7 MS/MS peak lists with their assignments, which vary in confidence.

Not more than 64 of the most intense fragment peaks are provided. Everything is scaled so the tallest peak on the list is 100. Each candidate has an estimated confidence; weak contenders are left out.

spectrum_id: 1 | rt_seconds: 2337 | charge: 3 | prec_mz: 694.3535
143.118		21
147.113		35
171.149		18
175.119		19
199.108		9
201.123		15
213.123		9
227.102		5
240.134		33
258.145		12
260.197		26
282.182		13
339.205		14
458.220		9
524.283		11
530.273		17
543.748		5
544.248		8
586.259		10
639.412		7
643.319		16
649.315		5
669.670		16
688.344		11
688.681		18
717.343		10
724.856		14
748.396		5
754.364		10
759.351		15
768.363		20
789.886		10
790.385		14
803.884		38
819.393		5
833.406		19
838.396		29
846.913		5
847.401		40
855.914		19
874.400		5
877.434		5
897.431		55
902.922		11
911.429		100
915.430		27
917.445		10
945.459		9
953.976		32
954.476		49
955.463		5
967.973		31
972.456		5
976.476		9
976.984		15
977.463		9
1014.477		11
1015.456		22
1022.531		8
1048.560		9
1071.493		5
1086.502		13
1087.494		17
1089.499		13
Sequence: (cam)-NREELGFRPEYSASQLK (outside chance); else NRE(cam)ELGFRPEYSASQLK (outside chance); else NREE(cam)LGFRPEYSASQLK (outside chance)
The doubt is over which residue is modified.
Fragment matches (top candidate): 147.113 y1; 260.197 y2; 748.396 y13++; 877.434 y15++; 586.259 b4; 530.273 b8++; 643.319 b10++; 724.856 b11++; 768.363 b12++; 803.884 b13++; 847.401 b14++; 911.429 b15++; 967.973 b16++; 838.396 b14-H2O++; 902.922 b15-NH3++; 688.344 parent-H2O+++; 688.681 parent-NH3+++; 199.108 int. PE-CO; 227.102 int. PE

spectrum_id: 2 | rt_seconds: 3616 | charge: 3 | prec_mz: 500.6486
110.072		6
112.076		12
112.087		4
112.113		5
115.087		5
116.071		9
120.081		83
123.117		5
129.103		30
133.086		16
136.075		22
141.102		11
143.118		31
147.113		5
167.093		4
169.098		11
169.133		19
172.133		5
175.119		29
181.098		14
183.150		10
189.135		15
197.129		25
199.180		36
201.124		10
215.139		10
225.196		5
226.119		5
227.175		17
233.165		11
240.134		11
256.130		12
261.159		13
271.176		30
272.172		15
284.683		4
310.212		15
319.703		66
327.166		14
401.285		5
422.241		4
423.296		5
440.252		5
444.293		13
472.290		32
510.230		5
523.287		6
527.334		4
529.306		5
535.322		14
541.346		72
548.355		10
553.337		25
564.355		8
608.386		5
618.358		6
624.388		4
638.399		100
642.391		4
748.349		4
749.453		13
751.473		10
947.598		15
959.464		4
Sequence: IITGPAPVLPPAALR(me) (probable)
Error: +0.3 ppm
Fragment matches: 189.135 y1; 444.293 y4; 541.346 y5; 271.176 y5++; 638.399 y6; 319.703 y6++; 751.473 y7; 947.598 y9; 227.175 b2; 553.337 b6; 749.453 b8; 310.212 b3-H2O; 535.322 b6-H2O; 199.180 a2; 141.102 int. PA-CO; 169.098 int. PA; 169.133 int. PV-CO; 197.129 int. PV; 215.139 int. IT; 226.119 int. GPA; 240.134 int. PAA; 256.130 int. TGP; 327.166 int. TGPA

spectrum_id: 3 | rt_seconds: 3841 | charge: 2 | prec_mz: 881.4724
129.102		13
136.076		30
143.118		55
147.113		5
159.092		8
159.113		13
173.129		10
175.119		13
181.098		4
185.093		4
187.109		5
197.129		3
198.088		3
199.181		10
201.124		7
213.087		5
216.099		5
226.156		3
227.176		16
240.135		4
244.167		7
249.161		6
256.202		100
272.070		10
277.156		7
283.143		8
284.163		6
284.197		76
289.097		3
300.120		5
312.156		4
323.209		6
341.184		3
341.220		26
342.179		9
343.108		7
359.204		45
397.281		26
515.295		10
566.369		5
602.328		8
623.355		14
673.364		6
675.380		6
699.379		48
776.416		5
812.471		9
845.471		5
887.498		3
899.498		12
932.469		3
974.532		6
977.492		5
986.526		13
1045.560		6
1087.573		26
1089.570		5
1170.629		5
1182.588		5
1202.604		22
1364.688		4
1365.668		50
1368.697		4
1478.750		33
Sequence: (cam)-LLIYSASNLQSGVPSR (outside chance)
Fragment matches: 175.119 y1; 359.204 y3; 515.295 y5; 602.328 y6; 1202.604 y12; 1365.668 y13; 1478.750 y14; 284.197 b2; 397.281 b3; 342.179 y3-NH3; 143.118 a1; 256.202 a2; 185.093 int. PS; 197.129 int. VP; 198.088 int. QS-H2O; 199.181 int. LI-CO; 216.099 int. QS; 227.176 int. LI; 249.161 int. IY-CO; 277.156 int. IY; 284.163 int. VPS; 341.184 int. SGVP; 136.076 immonium Y

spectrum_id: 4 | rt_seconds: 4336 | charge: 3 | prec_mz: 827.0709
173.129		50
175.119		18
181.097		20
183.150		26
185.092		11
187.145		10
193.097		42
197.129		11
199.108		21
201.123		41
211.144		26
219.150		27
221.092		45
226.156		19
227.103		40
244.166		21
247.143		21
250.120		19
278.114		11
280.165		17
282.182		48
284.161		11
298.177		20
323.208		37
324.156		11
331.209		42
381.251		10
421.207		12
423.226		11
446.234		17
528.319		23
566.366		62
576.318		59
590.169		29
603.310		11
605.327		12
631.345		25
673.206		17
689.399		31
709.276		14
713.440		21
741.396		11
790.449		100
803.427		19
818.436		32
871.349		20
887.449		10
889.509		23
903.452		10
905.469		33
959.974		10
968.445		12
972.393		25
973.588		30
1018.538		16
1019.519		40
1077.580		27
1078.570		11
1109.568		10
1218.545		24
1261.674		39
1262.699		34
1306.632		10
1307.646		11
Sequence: VFPLAPC(cam)C(cam)GDTPSSTVTLGC(cam)LVK (probable)
Error: -1.9 ppm | Cleavage: one end was not made by the enzyme
Fragment matches: 576.318 y5; 689.399 y6; 790.449 y7; 889.509 y8; 1077.580 y10; 1261.674 y12; 631.345 y12++; 247.143 b2; 528.319 b5; 1218.545 b11; 219.150 a2; 282.182 int. PLA; 590.169 int. PC(cam)C(cam)GD

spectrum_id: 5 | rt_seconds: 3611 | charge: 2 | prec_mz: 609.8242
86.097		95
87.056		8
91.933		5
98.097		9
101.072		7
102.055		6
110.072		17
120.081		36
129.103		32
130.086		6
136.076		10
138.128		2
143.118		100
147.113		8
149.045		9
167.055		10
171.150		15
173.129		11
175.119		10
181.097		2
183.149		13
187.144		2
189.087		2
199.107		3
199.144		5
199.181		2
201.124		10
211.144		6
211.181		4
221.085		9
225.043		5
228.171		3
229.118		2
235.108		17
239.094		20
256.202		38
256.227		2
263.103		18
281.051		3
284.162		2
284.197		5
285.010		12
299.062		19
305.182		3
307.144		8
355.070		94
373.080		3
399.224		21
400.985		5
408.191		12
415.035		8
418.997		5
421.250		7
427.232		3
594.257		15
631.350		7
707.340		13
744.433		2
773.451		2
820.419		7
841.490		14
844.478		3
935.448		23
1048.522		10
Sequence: (cam)-ILDILGETC(cam)K (favoured)
Fragment matches: 147.113 y1; 307.144 y2; 408.191 y3; 594.257 y5; 707.340 y6; 820.419 y7; 935.448 y8; 284.197 b2; 399.224 b3; 129.103 y1-H2O; 130.086 y1-NH3; 143.118 a1; 256.202 a2; 201.124 int. LD-CO; 229.118 int. LD; 86.097 immonium L/I; 102.055 immonium E

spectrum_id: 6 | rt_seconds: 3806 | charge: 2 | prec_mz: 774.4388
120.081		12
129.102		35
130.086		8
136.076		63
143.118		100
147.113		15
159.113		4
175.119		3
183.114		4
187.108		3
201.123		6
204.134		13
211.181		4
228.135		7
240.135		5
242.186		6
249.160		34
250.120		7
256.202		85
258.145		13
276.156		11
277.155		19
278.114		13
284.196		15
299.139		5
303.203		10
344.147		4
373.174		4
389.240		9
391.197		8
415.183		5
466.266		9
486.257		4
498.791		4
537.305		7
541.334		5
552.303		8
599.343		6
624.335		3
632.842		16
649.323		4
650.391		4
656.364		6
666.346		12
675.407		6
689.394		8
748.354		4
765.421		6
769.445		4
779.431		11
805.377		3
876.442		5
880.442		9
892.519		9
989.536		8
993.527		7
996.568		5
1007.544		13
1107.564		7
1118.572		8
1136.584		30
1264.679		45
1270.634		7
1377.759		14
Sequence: (cam)-ILKEDILNYLEK (favoured)
Fragment matches: 147.113 y1; 276.156 y2; 389.240 y3; 552.303 y4; 666.346 y5; 779.431 y6; 892.519 y7; 1007.544 y8; 1136.584 y9; 1264.679 y10; 632.842 y10++; 1377.759 y11; 284.196 b2; 541.334 b4; 656.364 b5; 769.445 b6; 996.568 b8; 498.791 b8++; 129.102 y1-H2O; 130.086 y1-NH3; 258.145 y2-H2O; 649.323 y5-NH3; 989.536 y8-H2O; 1118.572 y9-H2O; 624.335 y10-NH3++; 143.118 a1; 256.202 a2; 228.135 int. LN; 242.186 int. LK; 249.160 int. YL-CO; 250.120 int. NY-CO; 277.155 int. YL; 278.114 int. NY; 373.174 int. KED; 391.197 int. LNY; 486.257 int. LKED; 136.076 immonium Y

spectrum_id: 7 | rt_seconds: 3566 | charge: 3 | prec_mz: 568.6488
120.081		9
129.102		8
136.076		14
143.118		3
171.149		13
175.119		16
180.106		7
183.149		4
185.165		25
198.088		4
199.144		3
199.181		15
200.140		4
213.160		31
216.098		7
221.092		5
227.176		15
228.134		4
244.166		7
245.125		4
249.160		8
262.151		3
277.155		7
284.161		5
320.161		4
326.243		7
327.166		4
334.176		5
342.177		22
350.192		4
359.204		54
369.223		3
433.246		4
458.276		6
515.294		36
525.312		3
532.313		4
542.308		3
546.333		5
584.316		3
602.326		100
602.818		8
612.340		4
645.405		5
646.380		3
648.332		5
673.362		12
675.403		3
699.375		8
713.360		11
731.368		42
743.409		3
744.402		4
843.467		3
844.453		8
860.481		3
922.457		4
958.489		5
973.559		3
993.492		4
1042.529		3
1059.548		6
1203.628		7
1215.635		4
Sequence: LLIYGASILEDGVPSR picked at isotope +1 (favoured)
Fragment matches: 175.119 y1; 262.151 y2; 359.204 y3; 180.106 y3++; 458.276 y4; 515.294 y5; 227.176 b2; 245.125 y2-NH3; 342.177 y3-NH3; 199.181 a2; 198.088 int. GAS-H2O; 216.098 int. GAS; 284.161 int. VPS; 334.176 int. IYG; 136.076 immonium Y

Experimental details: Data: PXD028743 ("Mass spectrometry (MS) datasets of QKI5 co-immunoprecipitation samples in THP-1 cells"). The sample under study is from Homo sapiens. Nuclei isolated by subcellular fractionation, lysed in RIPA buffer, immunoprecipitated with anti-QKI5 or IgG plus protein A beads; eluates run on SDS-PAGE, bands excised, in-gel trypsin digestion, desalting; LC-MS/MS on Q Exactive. Proteolytic enzyme: trypsin. Recorded with HCD fragmentation (instrument: Q Exactive).